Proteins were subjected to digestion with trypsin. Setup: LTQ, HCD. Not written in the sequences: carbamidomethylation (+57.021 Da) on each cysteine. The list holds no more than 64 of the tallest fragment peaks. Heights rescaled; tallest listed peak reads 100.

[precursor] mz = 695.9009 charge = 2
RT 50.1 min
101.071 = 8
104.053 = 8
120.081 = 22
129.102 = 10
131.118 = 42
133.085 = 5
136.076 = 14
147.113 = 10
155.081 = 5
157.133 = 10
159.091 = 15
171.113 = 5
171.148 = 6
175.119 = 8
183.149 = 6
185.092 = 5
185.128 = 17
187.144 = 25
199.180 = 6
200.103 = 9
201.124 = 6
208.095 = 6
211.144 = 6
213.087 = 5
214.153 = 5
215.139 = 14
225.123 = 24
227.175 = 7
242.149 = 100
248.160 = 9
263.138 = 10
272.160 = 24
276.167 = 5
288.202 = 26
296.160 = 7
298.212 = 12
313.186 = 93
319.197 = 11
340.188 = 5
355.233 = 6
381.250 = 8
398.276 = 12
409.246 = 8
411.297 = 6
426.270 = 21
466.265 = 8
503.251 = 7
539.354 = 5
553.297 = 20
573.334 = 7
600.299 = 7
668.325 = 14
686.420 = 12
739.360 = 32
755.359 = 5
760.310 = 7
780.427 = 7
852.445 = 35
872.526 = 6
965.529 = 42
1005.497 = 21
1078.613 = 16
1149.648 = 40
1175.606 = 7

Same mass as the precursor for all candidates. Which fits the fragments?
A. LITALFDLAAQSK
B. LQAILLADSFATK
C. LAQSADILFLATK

B - LQAILLADSFATK.

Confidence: confident
Ions assigned: 101.071 Imm-Q; 120.081 Imm-F; 129.102 y1-H2O; 147.113 y1; 157.133 internal-AI-CO; 185.128 internal-AI; 199.180 internal-IL-CO; 200.103 internal-QA; 214.153 a2; 225.123 b2-NH3; 227.175 internal-IL; 242.149 b2; 248.160 y2; 296.160 b3-NH3; 298.212 internal-AIL; 313.186 b3; 319.197 y3; 398.276 a4; 409.246 b4-NH3; 411.297 internal-AILL; 426.270 b4; 466.265 y4; 539.354 b5; 553.297 y5; 668.325 y6; 739.360 y7; 852.445 y8; 965.529 y9; 1078.613 y10; 1149.648 y11